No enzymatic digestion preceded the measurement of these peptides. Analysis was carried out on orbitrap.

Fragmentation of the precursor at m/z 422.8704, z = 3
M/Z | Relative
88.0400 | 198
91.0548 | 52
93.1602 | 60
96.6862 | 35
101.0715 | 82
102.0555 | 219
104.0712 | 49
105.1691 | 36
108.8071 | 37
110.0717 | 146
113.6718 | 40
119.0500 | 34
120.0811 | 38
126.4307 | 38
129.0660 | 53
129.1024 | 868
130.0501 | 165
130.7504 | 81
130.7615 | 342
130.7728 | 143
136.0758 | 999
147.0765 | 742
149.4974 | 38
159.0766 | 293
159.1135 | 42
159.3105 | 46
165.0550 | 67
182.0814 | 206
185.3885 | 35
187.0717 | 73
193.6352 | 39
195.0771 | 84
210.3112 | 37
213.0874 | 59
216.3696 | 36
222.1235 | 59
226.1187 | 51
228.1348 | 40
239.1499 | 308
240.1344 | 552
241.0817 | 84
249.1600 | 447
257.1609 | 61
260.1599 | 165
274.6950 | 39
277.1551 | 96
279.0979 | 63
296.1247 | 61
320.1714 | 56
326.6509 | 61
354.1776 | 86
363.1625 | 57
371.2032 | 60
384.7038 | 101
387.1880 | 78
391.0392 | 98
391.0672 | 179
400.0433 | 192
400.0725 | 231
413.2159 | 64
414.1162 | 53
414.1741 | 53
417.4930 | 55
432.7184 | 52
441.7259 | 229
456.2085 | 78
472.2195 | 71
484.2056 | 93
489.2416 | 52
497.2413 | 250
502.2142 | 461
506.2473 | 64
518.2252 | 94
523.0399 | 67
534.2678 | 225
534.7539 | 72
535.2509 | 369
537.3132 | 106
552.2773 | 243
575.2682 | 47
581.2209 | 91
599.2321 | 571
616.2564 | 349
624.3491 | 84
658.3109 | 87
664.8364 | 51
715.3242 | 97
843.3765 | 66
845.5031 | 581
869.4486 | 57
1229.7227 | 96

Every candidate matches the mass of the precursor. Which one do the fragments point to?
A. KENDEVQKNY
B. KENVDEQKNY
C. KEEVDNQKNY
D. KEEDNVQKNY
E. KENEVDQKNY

D, that is, KEEDNVQKNY.

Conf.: confident, 99%
What each peak is: y1 182.0814, y2 296.1247, y4 552.2773, b3 387.1880, b4 502.2142, b5 616.2564, b6 715.3242, b7 843.3765, y2-NH3 279.0979, y4-H2O 534.2678, y4-NH3 535.2509, b2-H2O 240.1344, b4-H2O 484.2056, b5-NH3 599.2321, b9-NH3++ 534.7539, QKN internal 371.2032, imm. D 88.0400, imm. Q 101.0715, imm. E 102.0555, imm. Y 136.0758